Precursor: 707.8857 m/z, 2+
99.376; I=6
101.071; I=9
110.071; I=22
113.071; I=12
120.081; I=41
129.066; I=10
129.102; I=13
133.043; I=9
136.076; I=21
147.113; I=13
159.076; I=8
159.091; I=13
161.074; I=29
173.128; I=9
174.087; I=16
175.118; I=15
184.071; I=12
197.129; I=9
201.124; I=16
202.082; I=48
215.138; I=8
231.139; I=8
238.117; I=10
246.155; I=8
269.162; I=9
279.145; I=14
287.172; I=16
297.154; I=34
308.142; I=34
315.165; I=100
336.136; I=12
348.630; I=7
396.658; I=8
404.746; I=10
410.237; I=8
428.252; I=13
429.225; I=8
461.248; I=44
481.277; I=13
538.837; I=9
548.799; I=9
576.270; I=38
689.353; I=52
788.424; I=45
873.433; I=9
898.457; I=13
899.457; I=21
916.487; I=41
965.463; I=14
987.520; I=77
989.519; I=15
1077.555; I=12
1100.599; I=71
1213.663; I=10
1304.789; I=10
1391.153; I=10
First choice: NSILAQVLDQSAR (0.99)
Chemical formula: C59H103N19O21
Error: -0.5 ppm
Intensity explained: 62%
Backbone bonds with an ion: 10 of 12
Organism: Mus musculus
Neutral mass: 1413.757 Da
Order taken from the database: N1-S2, Q10-S11
Interpreted peaks:
- 101.071: Q immonium
- 159.076: SA internal
- 173.128: SI-CO internal
- 174.087: a2
- 175.118: y1
- 184.071: b2-H2O
- 201.124: SI internal
- 202.082: b2
- 246.155: y2
- 287.172: a3
- 297.154: b3-H2O
- 315.165: b3
- 410.237: b4-H2O
- 428.252: b4
- 461.248: y4
- 481.277: b5-H2O
- 576.270: y5
- 689.353: y6
- 788.424: y7
- 899.457: y8-NH3
- 916.487: y8
- 987.520: y9
- 1100.599: y10

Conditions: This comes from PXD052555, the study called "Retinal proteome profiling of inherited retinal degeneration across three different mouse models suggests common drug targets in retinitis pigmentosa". This one is from Mus musculus. Sample details: material: retina; genotype: wild type; health: healthy; time: postnatal day 38; setting: dark rearing to postnatal day 28, then cyclic light rearing for 9 days; sex: female. Protein digestion was performed with trypsin. Note that the data were acquired on Q Exactive with HCD fragmentation.